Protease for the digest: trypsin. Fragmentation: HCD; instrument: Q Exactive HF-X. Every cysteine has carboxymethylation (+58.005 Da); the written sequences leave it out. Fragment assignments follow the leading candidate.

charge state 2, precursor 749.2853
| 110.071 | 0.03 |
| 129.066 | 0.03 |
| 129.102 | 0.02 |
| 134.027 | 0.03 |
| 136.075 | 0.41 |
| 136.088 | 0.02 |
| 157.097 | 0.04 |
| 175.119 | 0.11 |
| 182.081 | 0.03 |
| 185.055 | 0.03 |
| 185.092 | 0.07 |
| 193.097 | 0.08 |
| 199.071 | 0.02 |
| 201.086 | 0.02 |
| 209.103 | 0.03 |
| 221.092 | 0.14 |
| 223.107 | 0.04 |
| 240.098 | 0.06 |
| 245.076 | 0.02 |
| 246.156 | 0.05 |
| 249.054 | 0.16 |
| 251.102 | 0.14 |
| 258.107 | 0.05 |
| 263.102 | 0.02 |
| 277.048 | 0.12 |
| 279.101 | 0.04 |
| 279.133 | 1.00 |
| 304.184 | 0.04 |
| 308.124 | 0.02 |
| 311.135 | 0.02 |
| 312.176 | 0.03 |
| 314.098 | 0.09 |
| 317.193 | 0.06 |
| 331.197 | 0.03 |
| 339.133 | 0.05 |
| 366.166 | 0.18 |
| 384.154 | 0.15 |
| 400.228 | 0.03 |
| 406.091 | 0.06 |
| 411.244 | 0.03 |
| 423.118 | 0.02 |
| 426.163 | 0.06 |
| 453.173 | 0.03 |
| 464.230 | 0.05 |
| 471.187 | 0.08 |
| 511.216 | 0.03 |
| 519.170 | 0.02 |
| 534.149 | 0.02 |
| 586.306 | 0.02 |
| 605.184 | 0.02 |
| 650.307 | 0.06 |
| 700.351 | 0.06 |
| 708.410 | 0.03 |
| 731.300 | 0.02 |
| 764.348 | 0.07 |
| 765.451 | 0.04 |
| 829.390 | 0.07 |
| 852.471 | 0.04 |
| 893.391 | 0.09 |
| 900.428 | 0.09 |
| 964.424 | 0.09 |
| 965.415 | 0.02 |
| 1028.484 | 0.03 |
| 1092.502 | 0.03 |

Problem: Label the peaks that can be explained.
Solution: {"175.119": "y1+", "246.156": "y2+", "317.193": "y3+", "464.230": "y4+", "650.307": "y5+", "764.348": "y6+", "893.391": "y7+", "964.424": "y8+", "277.048": "b2+", "406.091": "b3+", "534.149": "b4+", "605.184": "b5+", "400.228": "y4-CH4SO+", "586.306": "y5-CH4SO+", "700.351": "y6-CH4SO+", "829.390": "y7-CH4SO+", "900.428": "y8-CH4SO+", "1028.484": "y9-CH4SO+", "249.054": "a2+"}

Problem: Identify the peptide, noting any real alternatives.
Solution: DCEQAENWM(+15.99)AAR [probable]

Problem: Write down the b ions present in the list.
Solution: b2, b3, b4 and b5.

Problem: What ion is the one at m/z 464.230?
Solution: m/z 464.230 represents y4+, namely the last 4 residues (MAAR), charge 1+.